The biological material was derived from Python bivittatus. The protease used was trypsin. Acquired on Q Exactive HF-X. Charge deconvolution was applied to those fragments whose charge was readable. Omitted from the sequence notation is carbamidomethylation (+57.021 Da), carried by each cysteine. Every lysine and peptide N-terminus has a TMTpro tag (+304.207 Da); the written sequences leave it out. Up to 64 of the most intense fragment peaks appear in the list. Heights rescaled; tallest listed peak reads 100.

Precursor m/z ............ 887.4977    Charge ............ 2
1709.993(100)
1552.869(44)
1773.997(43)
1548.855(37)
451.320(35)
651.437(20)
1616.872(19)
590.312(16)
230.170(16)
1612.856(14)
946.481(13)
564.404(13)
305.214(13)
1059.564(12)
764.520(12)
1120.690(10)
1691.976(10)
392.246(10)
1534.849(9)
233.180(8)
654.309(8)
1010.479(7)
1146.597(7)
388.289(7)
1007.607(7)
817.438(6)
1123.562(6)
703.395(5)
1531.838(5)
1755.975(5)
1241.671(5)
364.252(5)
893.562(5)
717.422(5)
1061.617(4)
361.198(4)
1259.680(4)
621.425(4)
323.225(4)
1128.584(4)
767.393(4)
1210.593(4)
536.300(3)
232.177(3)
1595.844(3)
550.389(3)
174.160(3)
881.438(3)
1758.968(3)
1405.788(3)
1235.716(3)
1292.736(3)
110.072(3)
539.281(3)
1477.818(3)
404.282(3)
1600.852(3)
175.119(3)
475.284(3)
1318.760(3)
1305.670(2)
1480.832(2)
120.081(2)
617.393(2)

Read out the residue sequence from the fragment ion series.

The precursor ion at m/z 887.4977 carries charge 2+, so its neutral mass is 1772.981 Da.

y ladder as read from the C-terminus, with water plus a proton (19.018) as the base:
y1 451.320: +432.302 = K(+304.21)
y2 564.404: +113.084 = L/I
y3 651.437: +87.033 = S
y4 764.520: +113.083 = L/I
y5 893.562: +129.042 = E
y6 1007.607: +114.045 = N
y7 1120.690: +113.083 = L/I
y8 1235.716: +115.026 = D
Last y ion to whole peptide (MH+): 538.27 = possibly M(+15.99) + S, after taking off the terminal +304.21 (order not shown)

Start at 1.007 (a proton) and follow the b series from the N-terminus:
b1 392.246: +391.239 = S with the terminal +304.21
b2 539.281: +147.035 = M(+15.99)
b3 654.309: +115.028 = D
b4 767.393: +113.084 = L/I
b5 881.438: +114.045 = N
b6 1010.479: +129.041 = E
b7 1123.562: +113.083 = L/I
b8 1210.593: +87.031 = S
Final b -> MH+ less water: 545.38 = possibly K(+304.21) + L/I (order not shown)

Spectrum assigned to SM[+15.9949]DLNELSLK (calc. 1772.984 Da). The ladders do not distinguish L from I.

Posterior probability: 99%
Fragment matches:
451.320 y(1)
564.404 y(2)
651.437 y(3)
764.520 y(4)
893.562 y(5)
1007.607 y(6)
1120.690 y(7)
1235.716 y(8)
392.246 b(1)
539.281 b(2)
654.309 b(3)
767.393 b(4)
881.438 b(5)
1010.479 b(6)
1123.562 b(7)
1210.593 b(8)
1318.760 y(9)-64
475.284 b(2)-64
590.312 b(3)-64
703.395 b(4)-64
817.438 b(5)-64
946.481 b(6)-64
1059.564 b(7)-64
1146.597 b(8)-64
1259.680 b(9)-64
1305.670 b(9)-18
364.252 a(1)
1773.997 p
305.214 whole tag